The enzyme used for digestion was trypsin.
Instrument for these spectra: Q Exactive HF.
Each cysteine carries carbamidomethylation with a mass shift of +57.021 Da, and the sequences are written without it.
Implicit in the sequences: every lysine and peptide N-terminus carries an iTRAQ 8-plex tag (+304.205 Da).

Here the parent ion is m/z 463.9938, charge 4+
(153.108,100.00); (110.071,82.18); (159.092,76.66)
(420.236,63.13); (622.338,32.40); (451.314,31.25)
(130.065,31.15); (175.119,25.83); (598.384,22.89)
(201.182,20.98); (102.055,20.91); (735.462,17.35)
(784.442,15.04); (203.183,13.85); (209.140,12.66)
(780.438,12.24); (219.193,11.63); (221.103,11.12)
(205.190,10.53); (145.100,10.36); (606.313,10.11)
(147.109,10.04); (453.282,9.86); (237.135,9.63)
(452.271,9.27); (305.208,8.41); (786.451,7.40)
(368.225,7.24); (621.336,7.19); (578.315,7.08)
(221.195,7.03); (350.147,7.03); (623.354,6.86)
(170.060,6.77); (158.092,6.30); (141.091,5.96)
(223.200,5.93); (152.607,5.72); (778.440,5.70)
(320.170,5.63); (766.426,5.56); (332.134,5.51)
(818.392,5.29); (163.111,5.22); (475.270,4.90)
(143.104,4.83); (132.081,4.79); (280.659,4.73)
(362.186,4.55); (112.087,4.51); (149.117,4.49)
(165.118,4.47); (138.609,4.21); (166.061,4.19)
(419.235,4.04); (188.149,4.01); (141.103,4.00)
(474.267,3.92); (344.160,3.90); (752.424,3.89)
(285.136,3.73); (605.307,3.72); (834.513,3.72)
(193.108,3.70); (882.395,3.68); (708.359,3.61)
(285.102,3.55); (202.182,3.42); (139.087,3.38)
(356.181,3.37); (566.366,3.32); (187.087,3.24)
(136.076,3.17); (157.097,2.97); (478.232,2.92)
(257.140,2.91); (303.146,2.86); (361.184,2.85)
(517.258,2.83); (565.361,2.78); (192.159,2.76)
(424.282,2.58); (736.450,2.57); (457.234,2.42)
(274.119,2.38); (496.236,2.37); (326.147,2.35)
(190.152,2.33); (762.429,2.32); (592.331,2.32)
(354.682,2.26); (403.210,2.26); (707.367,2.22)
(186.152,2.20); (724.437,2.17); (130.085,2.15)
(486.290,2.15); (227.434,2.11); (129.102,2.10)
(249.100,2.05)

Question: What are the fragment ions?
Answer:
451.31: y1
598.38: y2
368.23: y3(2+)
834.51: y4
486.29: y5(2+)
420.24: b1
606.31: b2
882.40: b4
708.36: y8-H2O(2+)
818.39: b4-CH4SO
578.32: a2
707.37: a3
102.06: immonium E
110.07: immonium H
159.09: immonium W

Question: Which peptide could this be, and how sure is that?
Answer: DWEM(+15.99)HVHFK (99%)

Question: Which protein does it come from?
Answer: L-type lectin-like domain-containing protein (A0A8C2NIE7), residues 124 to 132; it is shared, with other genes numbering 6.

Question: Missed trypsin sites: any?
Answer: None were missed.

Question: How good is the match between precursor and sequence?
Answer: The calculated m/z comes out at 463.9961, for an error of -4.9 ppm.

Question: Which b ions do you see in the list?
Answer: b1, b2 and b4.